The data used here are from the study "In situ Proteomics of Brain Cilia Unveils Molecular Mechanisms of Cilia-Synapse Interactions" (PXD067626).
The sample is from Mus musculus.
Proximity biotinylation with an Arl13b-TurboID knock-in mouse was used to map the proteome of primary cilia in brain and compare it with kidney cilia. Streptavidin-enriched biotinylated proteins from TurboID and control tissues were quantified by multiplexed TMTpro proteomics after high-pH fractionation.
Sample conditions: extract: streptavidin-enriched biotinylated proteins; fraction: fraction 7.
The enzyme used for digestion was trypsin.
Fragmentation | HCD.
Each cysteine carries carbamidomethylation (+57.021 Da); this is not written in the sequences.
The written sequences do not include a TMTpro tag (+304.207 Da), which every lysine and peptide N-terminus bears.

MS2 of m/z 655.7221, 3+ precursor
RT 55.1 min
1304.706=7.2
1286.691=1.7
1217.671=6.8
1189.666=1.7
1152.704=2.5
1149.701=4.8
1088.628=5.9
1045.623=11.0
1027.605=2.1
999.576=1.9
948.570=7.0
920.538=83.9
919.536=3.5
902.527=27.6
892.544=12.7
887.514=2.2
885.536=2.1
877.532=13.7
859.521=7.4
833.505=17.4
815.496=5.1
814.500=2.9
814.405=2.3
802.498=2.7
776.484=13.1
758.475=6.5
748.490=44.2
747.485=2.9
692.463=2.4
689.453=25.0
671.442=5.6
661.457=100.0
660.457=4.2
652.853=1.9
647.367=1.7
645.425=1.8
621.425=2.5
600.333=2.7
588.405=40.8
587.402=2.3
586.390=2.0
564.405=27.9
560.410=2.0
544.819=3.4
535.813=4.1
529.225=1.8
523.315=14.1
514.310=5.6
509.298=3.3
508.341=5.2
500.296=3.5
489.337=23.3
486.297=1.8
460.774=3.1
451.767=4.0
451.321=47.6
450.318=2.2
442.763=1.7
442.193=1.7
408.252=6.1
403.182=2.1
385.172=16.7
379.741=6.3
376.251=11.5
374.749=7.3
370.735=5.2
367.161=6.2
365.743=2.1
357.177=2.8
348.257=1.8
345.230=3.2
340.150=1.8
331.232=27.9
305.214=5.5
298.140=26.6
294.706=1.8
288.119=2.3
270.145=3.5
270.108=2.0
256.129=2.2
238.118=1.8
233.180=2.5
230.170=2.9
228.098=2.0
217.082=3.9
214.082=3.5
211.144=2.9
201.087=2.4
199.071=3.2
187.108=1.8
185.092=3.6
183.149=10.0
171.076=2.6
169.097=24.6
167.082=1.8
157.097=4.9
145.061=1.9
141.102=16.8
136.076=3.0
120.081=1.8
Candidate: ALVTSGSPAESPLK - 0.99
Molecular formula: C75[13C]14H151N17[15N]4O27 | Theoretical neutral mass: 1964.1439 Da | Matched intensity: 84% | Backbone bonds with an ion: 13 of 13 | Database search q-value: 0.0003 | From protein: Capping protein inhibiting regulator of actin like (Cracdl, E9Q3M9) | Residues: 724-737 | Taxon: Mus musculus
Peak annotations:
int. PA-CO 141.10
int. SG 145.06
int. SP-CO 157.10
int. SP-H2O 167.08
int. PA 169.10
int. PL-CO 183.15
int. SP 185.09
int. ES-H2O 199.07
int. AE 201.09
int. PL 211.14
int. ES 217.08
int. SPA-H2O 238.12
int. SPA 256.13
int. AES-H2O 270.11
int. AES 288.12
int. PAE 298.14
whole tag 305.21
y3 2+ 331.23
a1 348.26
y4-H2O 2+ 365.74
y4 2+ 374.75
b1 376.25
int. SPAE 385.17
y1 451.32
b2 489.34
y7-H2O 2+ 514.31
y7 2+ 523.32
a3 560.41
y2 564.41
b3 588.41
y3 661.46
b4-H2O 671.44
b4 689.45
y4 748.49
b5-H2O 758.48
b5 776.48
b6-H2O 815.50
b6 833.51
y5-H2O 859.52
y5 877.53
a7 892.54
b7-H2O 902.53
b7 920.54
y6 948.57
b8-H2O 999.58
y7-H2O 1027.61
y7 1045.62
b9 1088.63
y9 1189.67
b10 1217.67
b11-H2O 1286.69
b11 1304.71